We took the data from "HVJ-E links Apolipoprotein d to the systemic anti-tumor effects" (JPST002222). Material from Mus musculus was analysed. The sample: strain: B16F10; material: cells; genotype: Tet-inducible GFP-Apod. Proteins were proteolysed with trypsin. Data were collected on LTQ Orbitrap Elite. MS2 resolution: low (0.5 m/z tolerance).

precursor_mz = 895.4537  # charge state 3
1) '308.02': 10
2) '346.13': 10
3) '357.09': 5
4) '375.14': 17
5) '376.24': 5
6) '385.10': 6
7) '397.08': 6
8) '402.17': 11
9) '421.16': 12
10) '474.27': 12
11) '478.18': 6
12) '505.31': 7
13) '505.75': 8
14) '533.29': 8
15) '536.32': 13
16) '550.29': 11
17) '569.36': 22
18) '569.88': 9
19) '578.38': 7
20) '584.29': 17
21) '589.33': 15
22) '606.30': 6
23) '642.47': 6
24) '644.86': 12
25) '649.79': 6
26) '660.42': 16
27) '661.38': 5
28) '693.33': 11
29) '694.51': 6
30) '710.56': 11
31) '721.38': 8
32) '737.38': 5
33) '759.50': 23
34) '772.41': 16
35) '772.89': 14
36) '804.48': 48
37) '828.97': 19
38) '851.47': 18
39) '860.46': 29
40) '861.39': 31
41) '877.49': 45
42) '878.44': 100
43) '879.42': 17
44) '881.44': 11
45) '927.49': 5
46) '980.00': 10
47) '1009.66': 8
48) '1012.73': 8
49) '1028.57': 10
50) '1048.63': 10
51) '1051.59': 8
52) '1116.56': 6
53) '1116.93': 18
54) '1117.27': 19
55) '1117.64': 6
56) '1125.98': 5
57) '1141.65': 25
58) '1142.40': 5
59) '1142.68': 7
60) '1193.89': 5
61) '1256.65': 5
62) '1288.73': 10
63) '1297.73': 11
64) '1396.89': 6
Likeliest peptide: VQAERPDTMLGVVC(triox)GALHVADVSLR (90%)
Mods: trioxidation on C14 | Elemental formula: C112H190N34O38S2 | Theoretical neutral mass: 2683.3422 Da | Mass error: -1.1 ppm | Explained intensity: 46% | Bonds covered: 13 of 24 | From protein: Acetyl-CoA carboxylase 1 (Acaca, Q5SWU9) | Position in protein: 620-644 | Neutral mass: 2683.339 Da | Order not fixed by the main ion series: V1-A3, E4-R5, P6-M9, G11-V12, G15-A16, L17-H18, S23-R25
Ions assigned: y3 (375.14), y4 (474.27), y5 (589.33), y6 (660.42), y7 (759.50), y9 (1009.66), y9++ (505.31), y11++ (569.36), y12 (1288.73), y12++ (644.86), y15++ (772.41), y16++ (828.97), y22++ (1193.89), b5 (584.29), b9 (1028.57), b10 (1141.65), b12 (1297.73), b13 (1396.89), b20++ (1048.63), y3-H2O (357.09), y6-H2O (642.47), y8-H2O (878.44), y3 13C (376.24), y6 13C (661.38), y8-H2O 13C (879.42)